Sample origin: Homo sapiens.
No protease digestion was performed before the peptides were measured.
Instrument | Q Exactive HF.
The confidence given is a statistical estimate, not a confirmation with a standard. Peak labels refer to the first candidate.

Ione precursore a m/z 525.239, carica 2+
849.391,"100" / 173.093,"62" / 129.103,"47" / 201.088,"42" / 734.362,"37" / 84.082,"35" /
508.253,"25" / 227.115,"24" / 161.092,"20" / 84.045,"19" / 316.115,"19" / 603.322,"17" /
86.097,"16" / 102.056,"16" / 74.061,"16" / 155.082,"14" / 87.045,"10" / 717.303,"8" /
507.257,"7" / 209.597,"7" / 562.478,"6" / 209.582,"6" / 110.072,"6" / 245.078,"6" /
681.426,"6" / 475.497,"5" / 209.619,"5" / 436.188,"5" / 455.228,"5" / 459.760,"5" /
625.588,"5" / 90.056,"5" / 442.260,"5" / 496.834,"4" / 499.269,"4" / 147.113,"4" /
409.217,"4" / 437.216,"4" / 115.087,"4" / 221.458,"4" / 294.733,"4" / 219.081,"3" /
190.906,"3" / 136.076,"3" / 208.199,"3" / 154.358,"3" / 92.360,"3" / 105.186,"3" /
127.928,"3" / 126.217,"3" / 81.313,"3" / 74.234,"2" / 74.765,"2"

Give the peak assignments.
90.056: y1+
161.092: y2+
603.322: y6+
734.362: y7+
849.391: y8+
201.088: b2+
316.115: b3+
717.303: b6+
436.188: b8-H2O++
173.093: a2+
245.078: internal-ED
74.061: imm. T
84.045: imm. E-H2O
102.056: imm. E

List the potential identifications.
* AEDMNRATAA, very strong